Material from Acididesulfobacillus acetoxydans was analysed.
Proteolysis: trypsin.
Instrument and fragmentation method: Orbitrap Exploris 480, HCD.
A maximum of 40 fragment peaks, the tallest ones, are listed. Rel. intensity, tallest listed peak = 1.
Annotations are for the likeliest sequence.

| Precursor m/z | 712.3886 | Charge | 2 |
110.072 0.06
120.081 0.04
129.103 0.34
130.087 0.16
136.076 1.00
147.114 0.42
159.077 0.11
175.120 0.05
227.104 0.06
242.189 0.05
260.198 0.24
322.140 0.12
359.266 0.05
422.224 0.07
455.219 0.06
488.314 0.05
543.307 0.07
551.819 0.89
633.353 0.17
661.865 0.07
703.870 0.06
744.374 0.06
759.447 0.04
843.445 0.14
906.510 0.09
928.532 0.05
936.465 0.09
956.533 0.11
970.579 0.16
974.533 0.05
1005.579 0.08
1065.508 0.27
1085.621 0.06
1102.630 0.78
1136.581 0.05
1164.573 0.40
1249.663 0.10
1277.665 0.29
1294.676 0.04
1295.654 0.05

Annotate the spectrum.
y1: 147.114
y2: 260.198
y3: 359.266
y4: 488.314
y6: 759.447
y7: 906.510
y8: 1005.579
y9: 1102.630
y9 2+: 551.819
y10 2+: 633.353
y11 2+: 661.865
b2: 159.077
b3: 322.140
b8: 936.465
b9: 1065.508
b10: 1164.573
b11: 1277.665
y1-H2O: 129.103
y1-NH3: 130.087
y2-H2O: 242.189
y9-NH3 2+: 543.307
a10: 1136.581
a11: 1249.663
parent-NH3 2+: 703.870
internal PVFRDE: 744.374
Imm-F: 120.081
Imm-Y: 136.076

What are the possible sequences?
{"TGYPVFRDEVLK": "99%"}

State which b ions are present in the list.
b2, b3, b8, b9, b10 and b11.

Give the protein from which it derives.
Sulfite reductase (NADPH) (DEACI_4027, A0A8S0WRB9), residues 289 to 300.